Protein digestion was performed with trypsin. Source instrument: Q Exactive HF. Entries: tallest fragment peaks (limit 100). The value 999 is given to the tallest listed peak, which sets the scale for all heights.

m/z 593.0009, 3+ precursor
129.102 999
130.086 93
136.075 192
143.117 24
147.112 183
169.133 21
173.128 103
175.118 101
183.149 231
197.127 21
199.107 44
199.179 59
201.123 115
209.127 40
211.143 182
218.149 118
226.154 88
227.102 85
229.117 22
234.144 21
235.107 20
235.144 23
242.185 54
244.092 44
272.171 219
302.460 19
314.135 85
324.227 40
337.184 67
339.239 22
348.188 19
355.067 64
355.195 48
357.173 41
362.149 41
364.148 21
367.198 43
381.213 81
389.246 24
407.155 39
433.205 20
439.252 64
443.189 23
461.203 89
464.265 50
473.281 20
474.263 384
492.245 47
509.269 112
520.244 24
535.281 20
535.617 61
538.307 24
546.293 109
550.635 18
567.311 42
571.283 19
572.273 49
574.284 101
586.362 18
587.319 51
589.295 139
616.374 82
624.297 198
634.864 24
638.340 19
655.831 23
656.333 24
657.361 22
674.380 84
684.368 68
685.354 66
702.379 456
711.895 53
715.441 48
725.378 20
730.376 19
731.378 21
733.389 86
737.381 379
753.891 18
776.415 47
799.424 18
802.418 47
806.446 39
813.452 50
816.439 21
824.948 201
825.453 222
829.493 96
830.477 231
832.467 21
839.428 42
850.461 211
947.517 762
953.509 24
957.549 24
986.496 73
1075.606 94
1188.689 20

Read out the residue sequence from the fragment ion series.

Precursor m/z 593.0009, charge 3+, neutral mass 1775.981 Da.

Starting from water plus a proton (19.018), the y series reads from the C-terminus:
y1 147.112: +128.094 = K
y2 218.149: +71.037 = A
y3 381.213: +163.064 = Y
y4 509.269: +128.056 = Q
y5 624.297: +115.028 = D
y6 737.381: +113.084 = L/I
y7 850.461: +113.080 = L/I
y8 947.517: +97.056 = P
y9 1075.606: +128.089 = K
y10 1188.689: +113.083 = L/I
Taking the last y ion from MH+ leaves 588.30 = a gap of unknown composition

b-ion series, N-terminus onward, starting at 1.007 (a proton):
b2 226.154: +225.147 = a gap (could be K + P, in either order)
b3 355.195: +129.041 = E
b5 589.295: +234.100 = a gap (could be A + Y, or F + S, or H + P, in either order)
b6 702.379: +113.084 = L/I
b7 830.477: +128.098 = K

So far the sequence reads <gap 225.147>E<gap 234.100>LKPLLDQYAK, with masses in place of the unread parts. Leu and Ile weigh the same, so both are written L.

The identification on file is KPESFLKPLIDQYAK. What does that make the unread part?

225.147: KP, 225.148 by calculation
234.100: SF, 234.100 by calculation
The whole peptide comes to 1775.982 Da, against 1775.981 measured.

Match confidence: 99%
Matched peaks: {"129.102": "y1-H2O", "947.517": "y8", "702.379": "b6", "474.263": "y8^2+", "737.381": "y6", "183.149": "int(PL-CO)", "830.477": "b7", "825.453": "y14^2+ 13C", "850.461": "y7", "824.948": "y14^2+", "624.297": "y5", "136.075": "Imm-Y", "147.112": "y1", "211.143": "int(PL)", "589.295": "b5", "218.149": "y2", "201.123": "y2-NH3", "509.269": "y4", "574.284": "int(PESFL)", "1075.606": "y9", "130.086": "y1-NH3", "461.203": "int(PESF)", "226.154": "b2", "227.102": "int(PE)", "314.135": "int(PES)", "674.380": "a6", "381.213": "y3", "684.368": "b6-H2O", "337.184": "b3-H2O", "685.354": "b6-NH3", "439.252": "int(PLID)", "242.185": "int(LK)", "711.895": "y12^2+", "587.319": "p-NH3^3+", "464.265": "b8^2+", "813.452": "b7-NH3", "572.273": "b5-NH3", "355.195": "b3", "776.415": "y13^2+", "492.245": "y4-NH3", "199.107": "int(PE-CO)", "244.092": "int(DQ)", "567.311": "int(PLIDQ)", "209.127": "b2-NH3", "324.227": "int(PLI)", "407.155": "int(DQY)", "538.307": "y9^2+", "634.864": "b11^2+", "339.239": "int(LKP)", "816.439": "y14-NH3^2+", "364.148": "int(ESF)", "1188.689": "y10", "235.107": "int(SF)", "348.188": "int(SFL)", "571.283": "b5-H2O", "730.376": "int(PLIDQY)"}
Apparently also in the isolation window: DLQNVNITLR/2 at m/z 593.33, with y1 175.118, b2 229.117, b3 357.173, y3 389.246, y5 616.374, y6 715.441, y8 957.549